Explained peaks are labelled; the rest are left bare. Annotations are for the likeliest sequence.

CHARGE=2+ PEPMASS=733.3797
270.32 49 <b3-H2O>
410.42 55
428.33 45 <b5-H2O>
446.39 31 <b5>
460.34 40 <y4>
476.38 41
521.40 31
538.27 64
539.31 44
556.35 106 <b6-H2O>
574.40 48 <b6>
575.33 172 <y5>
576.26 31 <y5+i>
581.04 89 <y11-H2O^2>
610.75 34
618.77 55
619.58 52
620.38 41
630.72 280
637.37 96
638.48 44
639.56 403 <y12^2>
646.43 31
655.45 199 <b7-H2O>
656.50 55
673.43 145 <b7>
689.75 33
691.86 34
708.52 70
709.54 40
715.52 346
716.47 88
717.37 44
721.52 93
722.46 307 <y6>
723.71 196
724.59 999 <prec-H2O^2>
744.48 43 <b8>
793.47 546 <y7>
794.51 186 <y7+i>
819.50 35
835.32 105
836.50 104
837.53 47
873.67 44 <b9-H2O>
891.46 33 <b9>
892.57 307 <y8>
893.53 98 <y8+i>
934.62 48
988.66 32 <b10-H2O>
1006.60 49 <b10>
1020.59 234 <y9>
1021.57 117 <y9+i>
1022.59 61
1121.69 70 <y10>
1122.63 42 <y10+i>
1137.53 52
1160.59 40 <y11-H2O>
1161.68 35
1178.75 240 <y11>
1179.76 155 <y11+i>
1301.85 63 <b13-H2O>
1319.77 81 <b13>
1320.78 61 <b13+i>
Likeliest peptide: STVGTQVAFDEALK
Certainty: 0.99
Error: -0.8 ppm
Explained intensity: 68%

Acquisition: The study's record names Bathymodiolus thermophilus and Bathymodiolus azoricus. The sample: material: gill tissue. The proteins had been digested by trypsin. The fragment scans are low resolution (about ±0.5 m/z).